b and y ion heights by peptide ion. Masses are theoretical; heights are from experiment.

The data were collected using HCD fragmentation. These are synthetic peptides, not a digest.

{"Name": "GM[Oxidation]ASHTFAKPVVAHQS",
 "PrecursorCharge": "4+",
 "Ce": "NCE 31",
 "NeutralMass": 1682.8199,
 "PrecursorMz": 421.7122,
 "peak_mz": [106.050,205.064,234.108,271.140,276.101,369.201,371.167,441.239,442.204,468.767,470.249,493.928,541.273,592.825,640.341,657.337,661.354,737.394,819.345,865.489,936.526],
 "abundance": [8,37,43,5,4,68,65,5,64,6,12,11,100,15,32,3,4,76,6,5,5],
 "ann": ["y1","b2","y2","y5^2+","b3","y7^2+","y3","y12^3+","y4","y9^2+","y13^3+","y14^3+","y5","y11^2+","y6","b13^2+","y12^2+","y7","b8","y8","y9"]}

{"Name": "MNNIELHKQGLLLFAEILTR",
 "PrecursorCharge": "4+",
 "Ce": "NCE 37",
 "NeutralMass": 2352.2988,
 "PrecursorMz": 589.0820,
 "peak_mz": [175.119,246.091,251.671,276.167,360.134,389.251,473.218,502.335,631.377,639.835,696.377,702.414,703.412,752.919,849.483,852.403,962.567],
 "abundance": [32,38,5,45,35,86,11,100,98,9,12,94,37,5,55,6,10],
 "ann": ["y1","b2","y4^2+","y2","b3","y3","b4","y4","y5","b11^2+","b12^2+","y6","y18^3+","b13^2+","y7","b7","y8"]}

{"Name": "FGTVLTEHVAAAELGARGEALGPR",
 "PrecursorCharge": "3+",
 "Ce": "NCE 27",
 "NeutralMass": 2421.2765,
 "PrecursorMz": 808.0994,
 "peak_mz": [175.119,205.097,306.145,405.213,513.314,518.297,548.815,619.345,648.855,684.373,699.378,719.892,720.380,748.388,769.426,837.955,885.446,902.477,953.000,984.515,1009.543,1059.077],
 "abundance": [6,9,35,16,6,12,26,3,9,9,5,44,62,8,41,76,10,45,100,15,63,9],
 "ann": ["y1","b2","b3","b4","y5","b5","y11^2+","b6","y13^2+","y14^2+","y7","y15^2+","b14^2+","b7","y16^2+","y17^2+","b8","y18^2+","y19^2+","b9","y20^2+","y21^2+"]}

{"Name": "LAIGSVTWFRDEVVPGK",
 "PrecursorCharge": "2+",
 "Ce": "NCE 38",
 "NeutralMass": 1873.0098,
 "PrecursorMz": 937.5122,
 "peak_mz": [147.113,185.128,204.134,298.213,301.187,400.255,1131.631,1232.642,1246.658,1333.690,1375.700,1432.758,1474.769,1573.837,1576.812],
 "abundance": [29,18,54,2,100,6,3,5,6,8,24,6,10,4,6],
 "ann": ["y1","b2","y2","b3","y3","y4","b10","y10","b11","y11","b12","y12","b13","b14","y14"]}

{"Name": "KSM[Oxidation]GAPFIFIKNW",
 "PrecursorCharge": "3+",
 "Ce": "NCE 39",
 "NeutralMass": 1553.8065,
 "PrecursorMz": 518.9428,
 "peak_mz": [182.088,205.097,210.599,216.134,246.118,280.663,294.644,319.140,420.191,447.235,491.228,560.319,588.281,735.349,848.433,995.502],
 "abundance": [2,13,2,1,13,1,13,41,22,67,100,26,8,71,12,2],
 "ann": ["b3^2+","y1","b4^2+","b2","b5^2+","y4^2+","b6^2+","y2","b4","y3","b5","y4","b6","b7","b8","b9"]}

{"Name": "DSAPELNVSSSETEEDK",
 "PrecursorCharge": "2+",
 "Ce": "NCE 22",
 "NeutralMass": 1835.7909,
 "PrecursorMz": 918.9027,
 "peak_mz": [147.113,203.066,262.140,274.103,371.156,391.182,500.199,520.225,613.283,621.273,669.307,727.326,750.315,782.355,817.873,826.394,837.347,861.389,913.426,924.379,1000.458,1011.411,1087.490,1110.480,1216.533,1224.523,1317.580,1337.607,1446.623,1466.649,1563.702,1575.666,1634.739,1690.693],
 "abundance": [1,1,2,2,1,2,3,2,6,3,1,3,1,100,15,10,3,1,2,6,1,20,1,7,1,12,1,4,1,1,5,1,1,1],
 "ann": ["y1","b2","y2","b3","b4","y3","b5","y4","b6","y5","y12^2+","b7","y6","y14^2+","y15^2+","b8","y7","y16^2+","b9","y8","b10","y9","b11","y10","b12","y11","b13","y12","b14","y13","y14","b15","y15","b16"]}

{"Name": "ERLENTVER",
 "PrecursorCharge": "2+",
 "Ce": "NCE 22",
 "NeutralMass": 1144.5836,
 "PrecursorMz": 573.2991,
 "peak_mz": [175.119,286.151,508.778,528.278,618.321,842.437,860.447,971.479],
 "abundance": [27,5,100,12,16,5,11,26],
 "ann": ["y1","b2","y8^2+","b4","y5","b7","y7","b8"]}

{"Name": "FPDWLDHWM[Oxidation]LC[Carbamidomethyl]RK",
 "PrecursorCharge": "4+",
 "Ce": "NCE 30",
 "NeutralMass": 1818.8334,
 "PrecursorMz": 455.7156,
 "peak_mz": [147.113,245.128,303.214,349.506,360.155,362.186,455.225,463.245,487.569,523.755,525.911,546.235,558.262,576.329,581.268,637.810,723.364,730.850,788.363,909.443,1161.529],
 "abundance": [14,14,5,17,4,3,31,23,4,79,12,4,79,34,58,100,29,88,89,29,4],
 "ann": ["y1","b2","y2","y7^3+","b3","y5^2+","y6^2+","y3","y10^3+","y7^2+","y11^3+","b4","y12^3+","y4","y8^2+","y9^2+","y5","y10^2+","y11^2+","y6","y8"]}

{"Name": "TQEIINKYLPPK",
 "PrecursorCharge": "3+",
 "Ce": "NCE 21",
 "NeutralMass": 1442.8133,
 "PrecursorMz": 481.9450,
 "peak_mz": [147.113,230.114,244.166,309.186,341.218,359.156,373.234,414.235,430.255,454.302,472.240,486.797,495.766,543.340,552.308,585.324,600.835,607.861,617.366,671.890,745.461,827.462,859.504,972.588,990.525],
 "abundance": [2,28,2,1,20,4,1,1,4,4,3,6,3,11,3,3,1,100,6,14,1,1,2,2,3],
 "ann": ["y1","b2","y2","y5^2+","y3","b3","y6^2+","b7^2+","y7^2+","y4","b4","y8^2+","b8^2+","y9^2+","b9^2+","b5","b10^2+","y10^2+","y5","y11^2+","y6","b7","y7","y8","b8"]}

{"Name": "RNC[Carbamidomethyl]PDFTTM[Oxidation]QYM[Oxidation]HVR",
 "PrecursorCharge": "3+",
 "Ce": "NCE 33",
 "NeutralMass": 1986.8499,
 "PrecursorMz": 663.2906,
 "peak_mz": [175.119,206.127,271.151,274.187,322.134,395.669,411.246,431.182,446.193,498.723,549.247,558.282,570.234,599.771,643.262,673.305,721.345,790.330,849.404,891.378,992.425,996.439,1097.487,1139.461,1198.534,1267.519],
 "abundance": [25,5,6,13,9,3,24,27,13,6,12,21,3,3,100,3,30,38,27,32,18,9,7,6,4,4],
 "ann": ["y1","y3^2+","b2","y2","b5^2+","b6^2+","y3","b3","b7^2+","y7^2+","y8^2+","y4","b9^2+","y9^2+","b5","y10^2+","y5","b6","y6","b7","b8","y7","y8","b9","y9","b10"]}

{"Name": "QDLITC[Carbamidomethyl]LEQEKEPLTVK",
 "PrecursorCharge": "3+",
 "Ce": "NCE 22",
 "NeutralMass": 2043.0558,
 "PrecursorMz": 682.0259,
 "peak_mz": [147.113,244.093,246.181,357.177,470.261,472.277,536.306,557.366,600.827,657.369,737.385,787.908,844.450,900.992,958.506,973.466],
 "abundance": [2,9,1,9,3,1,2,3,4,6,23,100,24,18,6,1],
 "ann": ["y1","b2","y2","b3","b4","y8^2+","y9^2+","y5","y10^2+","y11^2+","y12^2+","y13^2+","y14^2+","y15^2+","y16^2+","b8"]}